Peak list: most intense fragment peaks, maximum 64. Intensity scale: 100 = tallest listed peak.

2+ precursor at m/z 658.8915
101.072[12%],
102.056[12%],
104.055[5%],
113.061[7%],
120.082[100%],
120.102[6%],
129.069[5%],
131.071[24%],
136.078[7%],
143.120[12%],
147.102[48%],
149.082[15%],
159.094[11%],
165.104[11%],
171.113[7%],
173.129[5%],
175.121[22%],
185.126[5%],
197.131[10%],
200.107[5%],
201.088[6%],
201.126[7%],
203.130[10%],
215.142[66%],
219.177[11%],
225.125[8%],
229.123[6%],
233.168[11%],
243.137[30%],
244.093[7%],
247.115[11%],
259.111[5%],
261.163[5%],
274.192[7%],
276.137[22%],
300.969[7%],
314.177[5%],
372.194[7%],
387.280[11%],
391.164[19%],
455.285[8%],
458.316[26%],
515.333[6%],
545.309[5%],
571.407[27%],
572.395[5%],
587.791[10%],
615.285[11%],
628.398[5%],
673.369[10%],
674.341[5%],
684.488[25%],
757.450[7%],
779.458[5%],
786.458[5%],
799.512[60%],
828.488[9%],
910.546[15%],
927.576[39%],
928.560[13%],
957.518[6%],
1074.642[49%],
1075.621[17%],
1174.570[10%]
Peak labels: y1 +R = 175.121, y2 +V = 274.192, y3 +L = 387.280, y4 +A = 458.316, y5 +L = 571.407, y6 +L = 684.488, y7 +D = 799.512, y8 +Q = 927.576, y9 +F = 1074.642, b2 +EI = 243.137, y8-NH3 = 910.546, y8-H2O++ = 455.285, b2-H2O = 225.125, b3-H2O = 372.194, b5-H2O = 615.285, a1 = 102.056, a2 = 215.142, int DL-CO = 201.126, int DL = 229.123, int IF-CO = 233.168, int IF = 261.163, int FQ = 276.137, int FQD = 391.164, immonium Q = 101.072, immonium F = 120.082
Plausible peptides:
1. EIFQDLLALVR [very strong]
Mods: none
Chemical formula: C61H101N15O17
Theoretical neutral mass: 1315.7500 Da
Mass error: +14.0 ppm
Matched intensity: 63%
Bond coverage: 9 of 10
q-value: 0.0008
Species: Homo sapiens
Measured neutral mass: 1315.768 Da
Residues the ladder does not order: E1-I2

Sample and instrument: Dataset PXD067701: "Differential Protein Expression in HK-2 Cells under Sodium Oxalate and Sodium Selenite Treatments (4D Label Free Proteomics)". Taxon: Homo sapiens. Sample details: strain: HK-2; material: cells. The digestion used trypsin. Run on Q Exactive, fragmented with HCD.